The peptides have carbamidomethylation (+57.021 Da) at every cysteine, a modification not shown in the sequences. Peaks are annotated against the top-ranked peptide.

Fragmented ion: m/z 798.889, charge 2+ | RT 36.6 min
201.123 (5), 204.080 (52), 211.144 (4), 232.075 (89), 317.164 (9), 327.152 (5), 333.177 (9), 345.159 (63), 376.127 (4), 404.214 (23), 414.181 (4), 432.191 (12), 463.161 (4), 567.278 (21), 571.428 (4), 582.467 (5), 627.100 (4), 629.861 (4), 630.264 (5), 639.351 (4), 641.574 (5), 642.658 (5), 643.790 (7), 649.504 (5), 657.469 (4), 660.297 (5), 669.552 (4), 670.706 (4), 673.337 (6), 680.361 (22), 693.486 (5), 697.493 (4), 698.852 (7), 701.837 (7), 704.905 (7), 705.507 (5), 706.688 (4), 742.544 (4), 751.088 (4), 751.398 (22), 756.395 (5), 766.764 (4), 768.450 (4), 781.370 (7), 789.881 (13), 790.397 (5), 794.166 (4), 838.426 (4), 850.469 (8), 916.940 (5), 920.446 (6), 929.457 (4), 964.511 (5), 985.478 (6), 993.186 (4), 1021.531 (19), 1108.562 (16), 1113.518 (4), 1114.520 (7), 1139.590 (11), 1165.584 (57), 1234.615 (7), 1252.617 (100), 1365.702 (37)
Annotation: 333.177 [y3] | 404.214 [y4] | 567.278 [y5] | 680.361 [y6] | 751.398 [y7] | 850.469 [y8] | 964.511 [y9] | 1021.531 [y10] | 1108.562 [y11] | 1165.584 [y12] | 1252.617 [y13] | 1365.702 [y14] | 232.075 [b2] | 345.159 [b3] | 432.191 [b4] | 1234.615 [y13-H2O] | 327.152 [b3-H2O] | 414.181 [b4-H2O] | 204.080 [a2] | 317.164 [a3] | 789.881 [prec-H2O(2+)] | 201.123 [internal-IS]
Putative peptide: CAISGSGNVALYAGEK (confidence 99%)
Calculated monoisotopic mass: 1595.7614 Da
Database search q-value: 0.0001
Protein: glutamate dehydrogenase (NADP(+)) (TGME49_293180, A0A125YZM4)
Position in protein: 362-377
Neutral mass: 1595.763 Da
Residues whose order the peaks leave open: C1-A2, G14-K16

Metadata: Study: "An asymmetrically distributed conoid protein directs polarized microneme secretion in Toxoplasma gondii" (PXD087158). The analysed material came from Toxoplasma gondii ME49. Sample details: extract: streptavidin enrichment of biotinylated proteins, in-gel tryptic digest. The digest was prepared with trypsin.